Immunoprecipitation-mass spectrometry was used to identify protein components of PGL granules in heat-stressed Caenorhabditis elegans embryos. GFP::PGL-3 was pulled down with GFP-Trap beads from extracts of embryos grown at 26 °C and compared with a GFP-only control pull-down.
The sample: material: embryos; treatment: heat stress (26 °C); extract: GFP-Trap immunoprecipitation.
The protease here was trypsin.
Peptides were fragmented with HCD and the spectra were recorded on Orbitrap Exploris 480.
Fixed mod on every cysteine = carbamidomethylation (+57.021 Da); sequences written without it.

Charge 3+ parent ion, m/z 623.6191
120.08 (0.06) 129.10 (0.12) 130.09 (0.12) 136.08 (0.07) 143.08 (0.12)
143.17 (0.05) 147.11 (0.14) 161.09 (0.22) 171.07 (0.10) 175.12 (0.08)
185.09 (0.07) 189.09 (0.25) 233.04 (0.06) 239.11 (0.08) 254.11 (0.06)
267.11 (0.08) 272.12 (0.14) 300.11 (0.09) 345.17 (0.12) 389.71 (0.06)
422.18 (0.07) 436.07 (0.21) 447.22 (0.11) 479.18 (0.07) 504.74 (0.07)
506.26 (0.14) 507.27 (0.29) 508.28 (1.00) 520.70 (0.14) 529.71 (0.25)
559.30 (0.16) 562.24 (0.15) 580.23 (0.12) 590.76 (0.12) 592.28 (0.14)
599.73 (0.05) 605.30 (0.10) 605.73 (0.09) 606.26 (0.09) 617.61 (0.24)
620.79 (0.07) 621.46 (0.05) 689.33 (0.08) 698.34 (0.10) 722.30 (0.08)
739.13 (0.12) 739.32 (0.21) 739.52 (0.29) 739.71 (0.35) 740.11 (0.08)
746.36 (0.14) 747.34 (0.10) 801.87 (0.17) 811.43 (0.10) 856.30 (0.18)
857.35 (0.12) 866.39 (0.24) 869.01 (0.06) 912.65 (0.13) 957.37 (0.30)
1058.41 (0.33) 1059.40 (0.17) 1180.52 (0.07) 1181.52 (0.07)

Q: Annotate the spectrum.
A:
175.12,y1 +R
422.18,y3 +CS
592.28,y5 +GL
689.33,y6 +P
345.17,y6++
746.36,y7 +G
801.87,y14++
866.39,y15++ +E
267.11,b2 +HE
389.71,b6++
447.22,b7++ +D
504.74,b8++ +D
562.24,b9++ +D
1180.52,b10 +G
590.76,b10++
239.11,a2
617.61,precursor-H2O+++
1181.52,b10 iso1

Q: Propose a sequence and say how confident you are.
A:
1) HELRLEDDDGPGLCSR (0.90)

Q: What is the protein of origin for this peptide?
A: Stress-activated map kinase-interacting protein 1 homolog (sinh-1, Q9NA80), residues 15 to 30.

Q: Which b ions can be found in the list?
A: b2, b6, b7, b8, b9 and b10.